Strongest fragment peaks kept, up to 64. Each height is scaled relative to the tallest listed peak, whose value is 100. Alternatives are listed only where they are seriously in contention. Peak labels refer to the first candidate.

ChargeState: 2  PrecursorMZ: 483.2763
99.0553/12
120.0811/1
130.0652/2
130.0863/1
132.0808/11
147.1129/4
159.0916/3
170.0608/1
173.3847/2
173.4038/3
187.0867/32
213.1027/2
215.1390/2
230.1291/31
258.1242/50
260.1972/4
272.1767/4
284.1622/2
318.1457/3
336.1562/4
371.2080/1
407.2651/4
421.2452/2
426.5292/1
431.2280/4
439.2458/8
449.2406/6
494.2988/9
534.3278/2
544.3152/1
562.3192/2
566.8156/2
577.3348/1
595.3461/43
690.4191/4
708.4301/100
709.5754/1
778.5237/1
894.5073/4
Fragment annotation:
mz,ion
120.0811,immonium F
130.0863,y1-17
147.1129,y1
159.0916,immonium W
215.1390,IT internal
230.1291,a2
258.1242,b2
260.1972,y2
318.1457,TSF-18 internal
336.1562,TSF internal
371.2080,b3
407.2651,y3
439.2458,y7-17(2+)
449.2406,ITSF internal
494.2988,y4
577.3348,y5-18
595.3461,y5
690.4191,y6-18
708.4301,y6
894.5073,y7
ID: AWITSFLK [almost certain]
Calculated mass: 964.5382 Da | Matched intensity: 76% | From protein: Periplasmic oligopeptide-binding protein (oppA, A0A0D8FXN5) | Taxon: Ferrimicrobium acidiphilum | Residues whose order the peaks leave open: none

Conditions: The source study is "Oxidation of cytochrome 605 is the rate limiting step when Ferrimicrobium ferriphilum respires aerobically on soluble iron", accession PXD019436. This one is from Ferrimicrobium acidiphilum DSM 19497. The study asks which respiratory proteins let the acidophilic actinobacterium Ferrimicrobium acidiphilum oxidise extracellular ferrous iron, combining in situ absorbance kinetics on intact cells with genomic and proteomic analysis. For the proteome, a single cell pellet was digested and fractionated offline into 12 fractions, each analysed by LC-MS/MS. The sample: run type: fraction series; strain: DSM 19497; material: cells; fraction: basic reverse phase fraction 05. Digestion enzyme: trypsin. Note that the data were acquired on Orbitrap Fusion with HCD fragmentation.